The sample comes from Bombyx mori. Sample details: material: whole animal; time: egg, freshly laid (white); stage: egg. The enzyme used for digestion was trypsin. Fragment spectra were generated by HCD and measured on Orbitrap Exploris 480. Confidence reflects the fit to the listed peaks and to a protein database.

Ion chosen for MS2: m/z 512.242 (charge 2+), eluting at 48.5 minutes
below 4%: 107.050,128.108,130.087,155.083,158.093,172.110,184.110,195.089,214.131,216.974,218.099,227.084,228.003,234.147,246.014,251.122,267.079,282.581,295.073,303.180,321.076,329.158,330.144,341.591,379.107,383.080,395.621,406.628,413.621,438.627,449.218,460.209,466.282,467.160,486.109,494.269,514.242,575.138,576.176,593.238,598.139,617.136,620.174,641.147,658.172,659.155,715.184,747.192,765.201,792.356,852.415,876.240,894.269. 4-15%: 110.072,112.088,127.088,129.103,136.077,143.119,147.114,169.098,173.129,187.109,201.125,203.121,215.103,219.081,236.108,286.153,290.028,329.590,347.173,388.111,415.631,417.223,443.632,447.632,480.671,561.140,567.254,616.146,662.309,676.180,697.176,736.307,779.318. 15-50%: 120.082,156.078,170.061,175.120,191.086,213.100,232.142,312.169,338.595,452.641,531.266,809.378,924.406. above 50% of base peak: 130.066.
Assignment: VDFMNNQR [firm, 99%]
Elemental formula: C42H66N14O14S; Cleavages seen: 7 of 7; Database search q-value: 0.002; Measured neutral mass: 1022.469 Da; Cleavage: one end was not made by the enzyme
Peak identities:
  120.082 imm F
  809.378 y6
  175.120 y1
  531.266 y4
  924.406 y7
  662.309 y5
  187.109 a2
  112.088 imm R-NH3
  215.103 b2
  286.153 y2-NH3
  417.223 y3
  303.180 y2
  158.093 y1-NH3
  514.242 y4-NH3
  792.356 y6-NH3